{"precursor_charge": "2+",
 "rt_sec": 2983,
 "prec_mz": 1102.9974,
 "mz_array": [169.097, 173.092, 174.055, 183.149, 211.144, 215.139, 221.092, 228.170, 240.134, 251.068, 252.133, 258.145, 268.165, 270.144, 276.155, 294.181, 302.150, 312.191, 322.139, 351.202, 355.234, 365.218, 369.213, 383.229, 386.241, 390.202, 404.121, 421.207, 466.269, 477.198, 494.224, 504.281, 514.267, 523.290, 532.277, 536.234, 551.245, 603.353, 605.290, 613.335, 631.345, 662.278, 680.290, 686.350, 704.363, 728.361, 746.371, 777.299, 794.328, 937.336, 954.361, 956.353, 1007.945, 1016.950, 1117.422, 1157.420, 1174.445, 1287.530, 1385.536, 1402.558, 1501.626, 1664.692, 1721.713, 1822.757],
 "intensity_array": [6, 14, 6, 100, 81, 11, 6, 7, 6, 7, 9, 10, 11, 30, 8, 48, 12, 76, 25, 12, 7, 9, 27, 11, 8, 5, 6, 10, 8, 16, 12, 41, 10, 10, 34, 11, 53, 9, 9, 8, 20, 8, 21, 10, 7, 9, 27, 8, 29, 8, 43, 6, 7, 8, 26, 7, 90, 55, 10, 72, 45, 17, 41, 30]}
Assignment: TAPLTGYVDLGYC(cam)NEGW(diox)EK
How sure: 90%
Formula: C97H141N23O34S | Calculated mass: 2203.9732 Da | Share of listed intensity explained: 85% | Precursor neutral mass: 2203.980 Da
Peak annotations: {"169.097": "internal AP", "173.092": "b2", "183.149": "internal PL-CO", "211.144": "internal PL", "215.139": "internal LT", "221.092": "internal GY", "252.133": "b3-H2O", "258.145": "y2-H2O", "270.144": "b3", "276.155": "y2", "294.181": "internal PLT-H2O", "312.191": "internal PLT", "322.139": "internal TGY", "355.234": "a4", "365.218": "b4-H2O", "369.213": "internal PLTG", "383.229": "b4", "404.121": "internal C(cam)NE", "421.207": "internal TGYV", "466.269": "b5-H2O", "477.198": "y3-NH3", "494.224": "y3", "523.290": "b6-H2O", "532.277": "internal PLTGY", "551.245": "y4", "631.345": "internal PLTGYV", "662.278": "y5-H2O", "680.290": "y5", "686.350": "b7-H2O", "704.363": "b7", "777.299": "y6-NH3", "794.328": "y6", "937.336": "y7-NH3", "954.361": "y7", "1007.945": "y17-H2O^2+", "1016.950": "y17^2+", "1117.422": "y8", "1157.420": "y9-NH3", "1174.445": "y9", "1287.530": "y10", "1385.536": "y11-NH3", "1402.558": "y11", "1501.626": "y12", "1664.692": "y13", "1721.713": "y14", "1822.757": "y15"}

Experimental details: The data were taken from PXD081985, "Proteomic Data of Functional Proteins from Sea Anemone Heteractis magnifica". Sample conditions: organism: Heteractis magnifica; material: tentacle tissue. Cleaved with trypsin. Precursors were fragmented using HCD; instrument: Q Exactive.